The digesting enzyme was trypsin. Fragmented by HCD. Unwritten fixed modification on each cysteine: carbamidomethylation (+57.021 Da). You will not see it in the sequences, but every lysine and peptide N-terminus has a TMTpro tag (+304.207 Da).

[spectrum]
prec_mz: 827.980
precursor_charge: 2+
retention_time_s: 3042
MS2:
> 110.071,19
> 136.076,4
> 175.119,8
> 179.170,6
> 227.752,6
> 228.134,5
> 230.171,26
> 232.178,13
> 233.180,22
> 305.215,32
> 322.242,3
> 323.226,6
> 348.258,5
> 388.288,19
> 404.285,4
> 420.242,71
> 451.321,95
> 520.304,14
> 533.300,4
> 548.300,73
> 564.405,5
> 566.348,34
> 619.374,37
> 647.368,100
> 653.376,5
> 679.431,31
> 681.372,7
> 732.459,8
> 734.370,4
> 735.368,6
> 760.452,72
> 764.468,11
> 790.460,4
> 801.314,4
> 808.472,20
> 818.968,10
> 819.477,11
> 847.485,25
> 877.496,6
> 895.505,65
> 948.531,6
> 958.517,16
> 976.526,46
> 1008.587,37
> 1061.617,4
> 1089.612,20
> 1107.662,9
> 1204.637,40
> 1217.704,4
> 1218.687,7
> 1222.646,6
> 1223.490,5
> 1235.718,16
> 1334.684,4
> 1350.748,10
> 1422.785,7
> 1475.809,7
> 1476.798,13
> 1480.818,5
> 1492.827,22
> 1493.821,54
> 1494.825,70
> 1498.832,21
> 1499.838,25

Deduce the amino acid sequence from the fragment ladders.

Taking the precursor at m/z 827.980 with its charge of 2+, we get a neutral mass of 1653.945 Da.

y ions, from the C-terminus, starting at water plus a proton (19.018):
y1 451.321: +432.303 = K(+304.21)
y2 566.348: +115.027 = D
y3 679.431: +113.083 = L/I
y4 808.472: +129.041 = E
y5 895.505: +87.033 = S
y6 1008.587: +113.082 = L/I
y7 1107.662: +99.075 = V
y8 1235.718: +128.056 = Q
Beyond the last y ion, up to the whole peptide (MH+): 419.23 = D with the terminal +304.21

b series, read from the N-terminus, beginning at a proton (1.007):
b1 420.242: +419.235 = D with the terminal +304.21
b2 548.300: +128.058 = Q
b3 647.368: +99.068 = V
b4 760.452: +113.084 = L/I
b5 847.485: +87.033 = S
b6 976.526: +129.041 = E
b7 1089.612: +113.086 = L/I
b8 1204.637: +115.025 = D
The last b ion falls 432.31 short of MH+ minus water, which corresponds to K(+304.21)

Matched to DQVISELDK, 1653.943 Da calc. The mass differences alone cannot distinguish L from I.

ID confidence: very high
Fragment ions: b_3 at 647.368, y_1 at 451.321, b_2 at 548.300, b_4 at 760.452, b_1 at 420.242, y_5 at 895.505, b_6 at 976.526, b_8 at 1204.637, y_6 at 1008.587, a_3 at 619.374, y_2 at 566.348, whole tag at 305.215, y_3 at 679.431, b_5 at 847.485, y_4 at 808.472, b_7 at 1089.612, b_6-H2O at 958.517, y_8 at 1235.718, a_2 at 520.304, precursor-H2O 2+ isotope at 819.477, precursor-H2O 2+ at 818.968, y_7 at 1107.662, a_4 at 732.459, y_8-NH3 at 1218.687, a_6 at 948.531, y_5-H2O at 877.496, int(QV) at 228.134, y_8-H2O at 1217.704, y_4-H2O at 790.460, a_7 at 1061.617